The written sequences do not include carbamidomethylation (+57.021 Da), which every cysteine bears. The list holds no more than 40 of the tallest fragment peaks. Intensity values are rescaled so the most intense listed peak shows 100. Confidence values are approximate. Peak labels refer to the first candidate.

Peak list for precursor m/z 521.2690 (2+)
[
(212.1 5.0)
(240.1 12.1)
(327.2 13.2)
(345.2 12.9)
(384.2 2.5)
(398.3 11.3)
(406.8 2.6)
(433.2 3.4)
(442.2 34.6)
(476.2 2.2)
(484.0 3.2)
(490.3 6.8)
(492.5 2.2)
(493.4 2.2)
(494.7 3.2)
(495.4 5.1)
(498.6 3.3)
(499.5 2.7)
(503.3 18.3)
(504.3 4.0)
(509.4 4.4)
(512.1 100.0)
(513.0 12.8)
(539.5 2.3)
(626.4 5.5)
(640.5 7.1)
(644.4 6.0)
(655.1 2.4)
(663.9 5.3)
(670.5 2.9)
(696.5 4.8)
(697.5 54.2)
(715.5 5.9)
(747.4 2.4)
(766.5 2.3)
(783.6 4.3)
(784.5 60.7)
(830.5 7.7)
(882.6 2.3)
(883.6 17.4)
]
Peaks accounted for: [(212.1, "y2 +GK(+8)"), (398.3, "y4 +AD"), (640.5, "y6 +EI"), (697.5, "y7 +G"), (784.5, "y8 +S"), (883.6, "y9 +V"), (442.2, "y9^2"), (345.2, "b4"), (644.4, "b7 +GEI"), (715.5, "b8 +A"), (830.5, "b9 +D"), (493.4, "y5-H2O"), (766.5, "y8-H2O"), (240.1, "b3-H2O"), (626.4, "b7-H2O"), (503.3, "a6"), (327.2, "y3 or b4-H2O"), (512.1, "precursor-H2O^2")]
Sequence: GTVSGEIADGK(+8)
Certainty: near certain
PTMs: a heavy SILAC label on K11
Elemental formula: C36[13C]6H72N10[15N]2O18
Explained intensity: 82%
Backbone bonds with an ion: 7 of 10
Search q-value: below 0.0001
From protein: dITP/XTP pyrophosphatase (SAV1152, P64309)
Protein's organism: Staphylococcus aureus
Neutral mass: 1040.523 Da

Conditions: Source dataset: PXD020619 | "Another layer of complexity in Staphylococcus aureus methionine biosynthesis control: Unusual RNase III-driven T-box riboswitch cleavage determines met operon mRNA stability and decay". Source species: Staphylococcus aureus subsp. aureus str. Newman. The enzyme used for digestion was trypsin. Which fragmentation method? CID. Fragment tolerance: 0.5 m/z.